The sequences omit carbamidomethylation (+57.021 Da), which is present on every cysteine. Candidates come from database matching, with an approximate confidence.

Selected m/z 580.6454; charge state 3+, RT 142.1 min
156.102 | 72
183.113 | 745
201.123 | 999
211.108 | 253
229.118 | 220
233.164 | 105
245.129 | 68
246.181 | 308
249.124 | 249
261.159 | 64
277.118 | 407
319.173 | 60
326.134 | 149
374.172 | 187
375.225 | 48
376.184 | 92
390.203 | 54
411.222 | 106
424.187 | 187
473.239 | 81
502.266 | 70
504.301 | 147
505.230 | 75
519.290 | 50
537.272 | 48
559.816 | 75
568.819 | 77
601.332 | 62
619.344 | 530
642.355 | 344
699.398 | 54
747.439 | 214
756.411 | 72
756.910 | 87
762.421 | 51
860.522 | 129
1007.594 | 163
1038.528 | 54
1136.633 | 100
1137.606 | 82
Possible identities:
1. EVDIFEFLKPFEVK 99%
Modifications: none; Molecular formula: C85H126N16O23; Mass error: -2.2 ppm; Share of listed intensity explained: 82%; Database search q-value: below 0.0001; Species: Ruegeria pomeroyi; Order not shown by the fragments: E1-V2, D3-I4, P10-F11, V13-K14
What each peak is: 246.18 [y(2)+]; 375.23 [y(3)+]; 619.34 [y(5)+]; 747.44 [y(6)+]; 860.52 [y(7)+]; 1007.59 [y(8)+]; 504.30 [y(8)++]; 1136.63 [y(9)+]; 568.82 [y(9)++]; 642.36 [y(10)++]; 756.41 [y(12)++]; 229.12 [b(2)+]; 601.33 [y(5)-H2O+]; 559.82 [y(9)-H2O++]; 211.11 [b(2)-H2O+]; 326.13 [b(3)-H2O+]; 201.12 [a(2)+]; 233.16 [int IF-CO]; 245.13 [int PF]; 249.12 [int FE-CO]; 261.16 [int IF]; 277.12 [int FE]; 374.17 [int PFE]; 376.18 [int DIF]; 390.20 [int IFE]; 424.19 [int FEF]; 473.24 [int PFEV]; 502.27 [int KPFE]; 505.23 [int DIFE]; 537.27 [int IFEF]; 756.91 [y(12)++ 13C]

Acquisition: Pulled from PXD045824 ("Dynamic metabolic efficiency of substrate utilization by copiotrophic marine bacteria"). Species in the dataset: Alteromonas macleodii and Ruegeria pomeroyi DSS-3. The sample: strain: DSS-3; material: cells; medium: acetate. The proteins had been digested by trypsin. Mass spectrometer: Orbitrap Fusion.